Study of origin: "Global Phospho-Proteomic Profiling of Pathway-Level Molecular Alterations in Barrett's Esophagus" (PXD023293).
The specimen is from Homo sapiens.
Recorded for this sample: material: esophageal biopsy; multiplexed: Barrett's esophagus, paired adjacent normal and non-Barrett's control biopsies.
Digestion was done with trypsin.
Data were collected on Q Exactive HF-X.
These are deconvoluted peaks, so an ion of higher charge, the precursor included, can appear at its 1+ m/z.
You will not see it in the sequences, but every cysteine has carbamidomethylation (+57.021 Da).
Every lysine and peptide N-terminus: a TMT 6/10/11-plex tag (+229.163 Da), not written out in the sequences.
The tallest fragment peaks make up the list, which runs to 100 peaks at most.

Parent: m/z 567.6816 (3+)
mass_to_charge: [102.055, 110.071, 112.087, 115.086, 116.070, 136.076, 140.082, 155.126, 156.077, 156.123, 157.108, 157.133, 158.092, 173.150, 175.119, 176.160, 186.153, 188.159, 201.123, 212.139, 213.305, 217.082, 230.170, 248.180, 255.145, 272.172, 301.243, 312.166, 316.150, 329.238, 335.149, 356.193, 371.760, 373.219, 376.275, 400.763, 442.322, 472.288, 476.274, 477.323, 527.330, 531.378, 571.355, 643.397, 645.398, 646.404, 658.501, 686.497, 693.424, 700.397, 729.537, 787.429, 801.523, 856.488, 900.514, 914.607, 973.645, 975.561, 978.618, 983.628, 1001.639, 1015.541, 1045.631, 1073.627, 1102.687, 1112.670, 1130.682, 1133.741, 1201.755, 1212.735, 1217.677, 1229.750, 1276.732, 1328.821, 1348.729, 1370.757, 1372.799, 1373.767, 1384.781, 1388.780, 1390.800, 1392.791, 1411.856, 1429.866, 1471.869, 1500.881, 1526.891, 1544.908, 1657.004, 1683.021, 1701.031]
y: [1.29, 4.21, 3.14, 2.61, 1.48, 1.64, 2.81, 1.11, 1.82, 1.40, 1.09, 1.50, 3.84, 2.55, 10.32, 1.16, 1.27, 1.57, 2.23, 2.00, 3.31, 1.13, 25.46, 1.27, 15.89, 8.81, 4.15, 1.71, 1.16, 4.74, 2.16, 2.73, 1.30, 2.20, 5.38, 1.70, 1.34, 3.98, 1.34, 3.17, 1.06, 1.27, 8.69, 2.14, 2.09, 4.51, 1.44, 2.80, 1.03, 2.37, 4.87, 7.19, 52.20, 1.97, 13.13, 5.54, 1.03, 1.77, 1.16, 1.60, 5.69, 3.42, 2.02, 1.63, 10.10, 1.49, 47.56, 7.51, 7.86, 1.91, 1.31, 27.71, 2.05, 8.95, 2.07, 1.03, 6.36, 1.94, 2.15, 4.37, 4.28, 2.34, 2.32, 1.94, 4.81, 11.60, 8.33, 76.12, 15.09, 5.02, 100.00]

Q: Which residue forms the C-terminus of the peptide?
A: The residue is arginine (R).

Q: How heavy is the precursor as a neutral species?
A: A neutral mass of 1700.023 Da follows from (m/z − 1.00728) × 3.

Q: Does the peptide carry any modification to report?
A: No, none to report.

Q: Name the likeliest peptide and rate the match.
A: VKDISEVVTPR
Confidence in the match: almost certain, 99%
Next best: nothing close

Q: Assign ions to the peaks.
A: {"102.06": "Imm-E", "112.09": "Imm-R-NH3", "157.11": "y1-H2O", "158.09": "y1-NH3", "175.12": "y1", "201.12": "internal IS", "217.08": "internal SE", "230.17": "whole tag", "255.15": "y2-NH3", "272.17": "y2", "301.24": "a1", "316.15": "internal DIS", "329.24": "b1", "356.19": "y3-NH3", "373.22": "y3", "472.29": "y4", "571.36": "y5", "658.50": "a2", "686.50": "b2", "700.40": "y6", "787.43": "y7", "801.52": "b3", "900.51": "y8", "914.61": "b4", "973.65": "a5", "983.63": "b5-H2O", "1001.64": "b5", "1015.54": "y9", "1102.69": "a6", "1112.67": "b6-H2O", "1130.68": "b6", "1201.76": "a7", "1229.75": "b7", "1328.82": "b8", "1372.80": "y10", "1411.86": "b9-H2O", "1429.87": "b9", "1701.03": "prec"}

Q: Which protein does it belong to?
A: Complement factor B (CFB, P00751), residues 669 to 679.

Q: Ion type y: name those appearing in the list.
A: y1, y2, y3, y4, y5, y6, y7, y8, y9 and y10.

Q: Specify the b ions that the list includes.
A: b1, b2, b3, b4, b5, b6, b7, b8 and b9.

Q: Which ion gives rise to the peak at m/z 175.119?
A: It is y1 at m/z 175.119: the last residue (R), charge 1+.